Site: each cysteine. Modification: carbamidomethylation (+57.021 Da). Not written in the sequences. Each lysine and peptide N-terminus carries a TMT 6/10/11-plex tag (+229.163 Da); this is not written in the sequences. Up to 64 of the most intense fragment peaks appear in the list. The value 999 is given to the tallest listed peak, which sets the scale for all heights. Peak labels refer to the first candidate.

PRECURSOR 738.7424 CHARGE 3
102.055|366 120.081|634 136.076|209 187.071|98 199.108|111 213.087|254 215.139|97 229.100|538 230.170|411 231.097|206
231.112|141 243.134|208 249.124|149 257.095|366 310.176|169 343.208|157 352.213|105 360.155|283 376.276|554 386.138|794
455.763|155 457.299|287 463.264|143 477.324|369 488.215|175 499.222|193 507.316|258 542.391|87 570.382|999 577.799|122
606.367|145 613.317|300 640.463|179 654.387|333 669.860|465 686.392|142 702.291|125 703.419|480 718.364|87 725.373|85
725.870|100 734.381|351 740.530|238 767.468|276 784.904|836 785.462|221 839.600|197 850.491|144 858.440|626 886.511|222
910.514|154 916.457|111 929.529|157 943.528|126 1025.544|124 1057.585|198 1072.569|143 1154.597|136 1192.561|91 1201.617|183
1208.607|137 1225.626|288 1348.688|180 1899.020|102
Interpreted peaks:
376.276,y1
507.316,y2
654.387,y3
767.468,y4
686.392,b4
785.462,b5
886.511,b6
943.528,b7
1072.569,b8
1201.617,b9
1348.688,b10
102.055,E immonium
120.081,F immonium
230.170,intact tag
Top hit: VLEDVTGEEFVLFMK, near certain, 99%
Modifications: only the fixed ones
Molecular formula: C97[13C]8H166N18[15N]2O29S
Intensity explained: 25%
Bonds covered: 11 of 14
Source protein: Apoptosis inhibitor 5 (API5, A0ABI7ZNT8)
Position in protein: 182-196
Species: Felis catus
Precursor neutral mass: 2213.205 Da
Residues the ladder does not order: V1-D4

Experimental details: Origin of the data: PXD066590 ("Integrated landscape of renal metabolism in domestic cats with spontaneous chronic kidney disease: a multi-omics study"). This one is from Felis catus. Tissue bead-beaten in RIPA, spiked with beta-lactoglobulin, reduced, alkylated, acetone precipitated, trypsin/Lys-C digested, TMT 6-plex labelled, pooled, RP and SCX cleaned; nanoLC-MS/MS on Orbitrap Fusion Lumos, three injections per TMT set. Sample details: material: kidney medulla. Proteolytic enzyme: trypsin. The spectra were recorded on Orbitrap Fusion Lumos.